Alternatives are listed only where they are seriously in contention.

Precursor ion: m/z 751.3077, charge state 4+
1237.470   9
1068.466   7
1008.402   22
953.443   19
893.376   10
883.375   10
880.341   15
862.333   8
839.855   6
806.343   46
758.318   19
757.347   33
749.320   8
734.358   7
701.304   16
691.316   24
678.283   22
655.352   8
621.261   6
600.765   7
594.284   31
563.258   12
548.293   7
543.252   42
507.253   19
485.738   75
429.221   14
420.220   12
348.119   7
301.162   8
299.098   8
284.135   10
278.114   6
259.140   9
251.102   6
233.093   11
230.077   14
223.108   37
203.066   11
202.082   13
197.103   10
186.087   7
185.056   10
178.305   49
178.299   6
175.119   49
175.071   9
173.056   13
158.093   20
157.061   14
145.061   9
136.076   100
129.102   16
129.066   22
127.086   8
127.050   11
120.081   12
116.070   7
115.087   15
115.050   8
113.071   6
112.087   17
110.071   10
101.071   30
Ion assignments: 175.119 (y1), 420.220 (y4), 507.253 (y5), 594.284 (y6), 757.347 (y7), 485.738 (y9++), 543.252 (y10++), 600.765 (y11++), 701.304 (y13++), 758.318 (y14++), 839.855 (y15++), 883.375 (y16++), 129.066 (b2), 186.087 (b3), 429.221 (b5), 691.316 (b7), 806.343 (b8), 893.376 (b9), 1008.402 (b10), 1237.470 (b13), 259.140 (y2-NH3), 953.443 (y9-NH3), 1068.466 (y10-NH3), 749.320 (y14-H2O++), 101.071 (a2), 158.093 (a3), 115.050 (internal GG), 127.050 (internal GS-H2O), 145.061 (internal GS), 157.061 (internal SS-H2O), 173.056 (internal DG), 175.071 (internal SS), 185.056 (internal DS-H2O), 202.082 (internal NS), 203.066 (internal DS), 223.108 (internal SY-CO), 230.077 (internal ND), 233.093 (internal SY-H2O), 251.102 (internal SY), 278.114 (internal YN), 301.162 (internal GSR), 112.087 (imm R-NH3), 120.081 (imm F), 136.076 (imm Y)
Plausible peptides:
- GAGSRFDDSDGGDSYNSNDDGRYSSGSTR - 99%
Mods: none; Chemical formula: C117H172N40O54; Error: +2.5 ppm; Explained intensity: 79%; Bonds covered: 19 of 28; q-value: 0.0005; Source protein: Collagen IV NC1 domain-containing protein (O3P69_006573, A0AAW0U358); Protein's organism: Scylla paramamosain; Order not shown by the fragments: G1-A2, S4-R5, F6-D7, G11-D13, S17-N18, G21-R22, G26-T28

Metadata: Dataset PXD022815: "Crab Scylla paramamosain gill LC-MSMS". The biological material was derived from Scylla paramamosain. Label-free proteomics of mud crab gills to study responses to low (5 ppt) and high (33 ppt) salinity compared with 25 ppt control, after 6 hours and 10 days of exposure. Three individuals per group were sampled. Proteolysis was carried out with trypsin. Tandem mass spectra were obtained on Orbitrap Fusion Lumos by means of HCD fragmentation.